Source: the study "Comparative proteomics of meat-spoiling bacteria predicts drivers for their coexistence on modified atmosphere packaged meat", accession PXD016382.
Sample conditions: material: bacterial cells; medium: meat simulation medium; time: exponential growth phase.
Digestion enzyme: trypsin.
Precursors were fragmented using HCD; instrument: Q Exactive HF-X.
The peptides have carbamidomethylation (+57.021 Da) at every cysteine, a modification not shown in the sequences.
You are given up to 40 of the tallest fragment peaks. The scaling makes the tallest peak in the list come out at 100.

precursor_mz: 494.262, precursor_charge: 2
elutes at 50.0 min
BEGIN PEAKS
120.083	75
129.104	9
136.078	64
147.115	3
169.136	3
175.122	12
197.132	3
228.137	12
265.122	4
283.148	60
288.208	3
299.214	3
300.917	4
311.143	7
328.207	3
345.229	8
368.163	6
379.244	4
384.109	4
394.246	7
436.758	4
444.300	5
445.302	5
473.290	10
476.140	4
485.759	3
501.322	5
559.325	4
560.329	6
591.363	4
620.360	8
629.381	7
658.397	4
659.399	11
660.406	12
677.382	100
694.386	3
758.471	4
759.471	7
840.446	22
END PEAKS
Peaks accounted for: {"y6": 677.382, "Imm-F": 120.083, "Imm-Y": 136.078, "a2": 283.148, "y7": 840.446, "y1": 175.122, "y4": 473.290, "y5": 620.360, "y3": 345.229, "b2": 311.143, "b3": 368.163, "y2": 288.208}
First choice: FYGFQGLR
Conf.: firm
Could also be: none
Modifications: none | Share of listed intensity explained: 72% | Backbone bonds with an ion: 7 of 7 | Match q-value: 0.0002
Probable co-eluting peptide: GGLVVDVGIR, 2+, precursor 492.80. Ions: b3 228.137, y4 444.300, y5 559.325, y6 658.397